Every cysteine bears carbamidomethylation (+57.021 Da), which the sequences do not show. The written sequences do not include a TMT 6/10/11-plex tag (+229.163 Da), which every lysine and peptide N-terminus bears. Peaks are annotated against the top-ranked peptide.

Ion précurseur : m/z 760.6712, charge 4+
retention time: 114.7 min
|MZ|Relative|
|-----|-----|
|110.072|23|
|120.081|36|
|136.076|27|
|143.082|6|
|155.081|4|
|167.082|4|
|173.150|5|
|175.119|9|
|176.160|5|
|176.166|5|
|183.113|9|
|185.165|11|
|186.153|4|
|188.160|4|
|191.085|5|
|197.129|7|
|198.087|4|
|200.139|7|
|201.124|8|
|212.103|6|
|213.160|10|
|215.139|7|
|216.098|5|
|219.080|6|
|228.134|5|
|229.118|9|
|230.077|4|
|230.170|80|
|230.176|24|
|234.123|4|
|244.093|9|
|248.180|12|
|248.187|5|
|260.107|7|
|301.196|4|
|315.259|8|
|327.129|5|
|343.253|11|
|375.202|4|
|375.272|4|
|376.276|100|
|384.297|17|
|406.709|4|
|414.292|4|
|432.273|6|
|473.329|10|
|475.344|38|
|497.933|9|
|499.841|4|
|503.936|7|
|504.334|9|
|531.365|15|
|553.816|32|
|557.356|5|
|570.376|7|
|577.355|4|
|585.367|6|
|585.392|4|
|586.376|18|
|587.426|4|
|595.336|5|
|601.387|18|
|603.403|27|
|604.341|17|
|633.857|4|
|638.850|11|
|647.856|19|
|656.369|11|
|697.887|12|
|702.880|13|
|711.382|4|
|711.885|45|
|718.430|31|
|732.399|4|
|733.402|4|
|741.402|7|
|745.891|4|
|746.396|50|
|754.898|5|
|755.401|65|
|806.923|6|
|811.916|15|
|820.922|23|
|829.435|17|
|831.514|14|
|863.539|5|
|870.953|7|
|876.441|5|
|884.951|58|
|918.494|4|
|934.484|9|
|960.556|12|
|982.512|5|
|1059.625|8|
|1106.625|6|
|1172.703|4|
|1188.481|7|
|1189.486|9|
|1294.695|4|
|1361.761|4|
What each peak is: 376.276 y1 +K, 475.344 y2 +V, 603.403 y3 +Q, 718.430 y4 +D, 831.514 y5 +I, 960.556 y6 +E, 1059.625 y7 +V, 1172.703 y8 +L, 587.426 b1 +K, 863.539 b3 +FE, 432.273 b3^2, 1106.625 b5 +QD, 553.816 b5^2, 604.341 b6^2 +T, 1294.695 b7 +S, 647.856 b7^2, 711.885 b8^2 +Q, 755.401 b9^2 +S, 820.922 b10^2 +M, 884.951 b11^2 +Q, 934.484 b12^2 +V, 585.392 y3-H2O, 586.376 y3-NH3, 595.336 b6-H2O^2, 638.850 b7-H2O^2, 702.880 b8-H2O^2, 746.396 b9-H2O^2, 811.916 b10-H2O^2, 876.441 b11-NH3^2, 982.512 b13-NH3^2, 185.165 int. VL-CO, 191.085 int. SM-CO, 198.087 int. SQ-H2O, 200.139 int. QV-CO, 201.124 int. VE-CO, 213.160 int. VL, 216.098 int. SQ, 219.080 int. SM, 228.134 int. QV, 229.118 int. VE, 244.093 int. QD, 260.107 int. MQ, 120.081 Imm-F, 230.170 cleaved tag
Plausible peptides:
  KFEQDTSQSMQVLVEIDQVK (confidence 0.99)
PTMs: only the fixed ones; Chemical formula: C125[13C]12H226N29[15N]3O42S; Calculated mass: 3038.6567 Da; Cleavages seen: 17 of 19; Source protein: Conserved oligomeric Golgi complex subunit 7 (COG7, P83436); Residues: 96-115; Organism: Homo sapiens; Stretches of unproven order: F2-E3, Q4-D5

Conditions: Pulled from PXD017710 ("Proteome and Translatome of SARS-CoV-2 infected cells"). Organism of origin: Homo sapiens. Recorded for this sample: run type: fraction series; material: cells; fraction: 5. The protease here was trypsin. Peptides were fragmented with HCD and the spectra were recorded on Q Exactive HF.